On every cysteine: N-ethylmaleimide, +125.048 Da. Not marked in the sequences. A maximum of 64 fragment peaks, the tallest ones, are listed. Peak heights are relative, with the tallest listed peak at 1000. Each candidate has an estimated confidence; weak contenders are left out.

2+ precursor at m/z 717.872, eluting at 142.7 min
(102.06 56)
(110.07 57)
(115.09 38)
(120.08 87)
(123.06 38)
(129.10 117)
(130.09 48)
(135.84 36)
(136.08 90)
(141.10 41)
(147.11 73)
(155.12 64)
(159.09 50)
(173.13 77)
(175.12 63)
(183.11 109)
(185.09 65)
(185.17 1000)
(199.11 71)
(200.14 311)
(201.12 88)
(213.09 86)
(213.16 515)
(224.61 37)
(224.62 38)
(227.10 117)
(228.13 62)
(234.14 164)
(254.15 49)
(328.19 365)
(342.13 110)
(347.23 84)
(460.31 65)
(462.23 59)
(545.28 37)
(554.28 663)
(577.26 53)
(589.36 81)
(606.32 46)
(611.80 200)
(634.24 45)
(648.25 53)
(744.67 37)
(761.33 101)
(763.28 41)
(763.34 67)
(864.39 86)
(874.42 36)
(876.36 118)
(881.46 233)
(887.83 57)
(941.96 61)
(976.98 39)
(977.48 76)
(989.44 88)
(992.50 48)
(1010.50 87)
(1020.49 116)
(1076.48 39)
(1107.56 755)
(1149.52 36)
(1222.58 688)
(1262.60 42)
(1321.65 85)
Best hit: IVDPEYEELLSK
Confidence in the match: confident
Molecular formula: C65H103N13O23
Calculated mass: 1433.7290 Da
Share of listed intensity explained: 75%
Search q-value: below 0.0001
Identified fragments:
(102.06 56) "Imm-E"
(110.07 57) "unassigned"
(115.09 38) "unassigned"
(120.08 87) "unassigned"
(123.06 38) "unassigned"
(129.10 117) "y1-H2O"
(130.09 48) "y1-NH3"
(135.84 36) "unassigned"
(136.08 90) "Imm-Y"
(141.10 41) "unassigned"
(147.11 73) "y1"
(155.12 64) "unassigned"
(159.09 50) "unassigned"
(173.13 77) "int. LS-CO"
(175.12 63) "unassigned"
(183.11 109) "int. LS-H2O"
(185.09 65) "int. DP-CO"
(185.17 1000) "a2"
(199.11 71) "int. PE-CO"
(200.14 311) "unassigned"
(201.12 88) "int. LS"
(213.09 86) "int. DP"
(213.16 515) "b2"
(224.61 37) "unassigned"
(224.62 38) "unassigned"
(227.10 117) "int. PE"
(228.13 62) "unassigned"
(234.14 164) "y2"
(254.15 49) "unassigned"
(328.19 365) "b3"
(342.13 110) "int. DPE"
(347.23 84) "y3"
(460.31 65) "y4"
(462.23 59) "unassigned"
(545.28 37) "y9-H2O 2+"
(554.28 663) "b5"
(577.26 53) "unassigned"
(589.36 81) "y5"
(606.32 46) "unassigned"
(611.80 200) "y10 2+"
(634.24 45) "unassigned"
(648.25 53) "int. PEYEE"
(744.67 37) "unassigned"
(761.33 101) "int. PEYEEL"
(763.28 41) "unassigned"
(763.34 67) "unassigned"
(864.39 86) "unassigned"
(874.42 36) "unassigned"
(876.36 118) "unassigned"
(881.46 233) "y7"
(887.83 57) "unassigned"
(941.96 61) "unassigned"
(976.98 39) "unassigned"
(977.48 76) "unassigned"
(989.44 88) "unassigned"
(992.50 48) "y8-H2O"
(1010.50 87) "y8"
(1020.49 116) "unassigned"
(1076.48 39) "unassigned"
(1107.56 755) "y9"
(1149.52 36) "unassigned"
(1222.58 688) "y10"
(1262.60 42) "unassigned"
(1321.65 85) "y11"

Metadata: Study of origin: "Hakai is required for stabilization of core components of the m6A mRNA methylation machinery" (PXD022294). The origin of the sample is Drosophila melanogaster. Sample conditions: strain: S2R+; material: cells; genotype: control knockdown (lacZ dsRNA). Protease: trypsin. Acquisition details: instrument Q Exactive Plus, fragmentation HCD.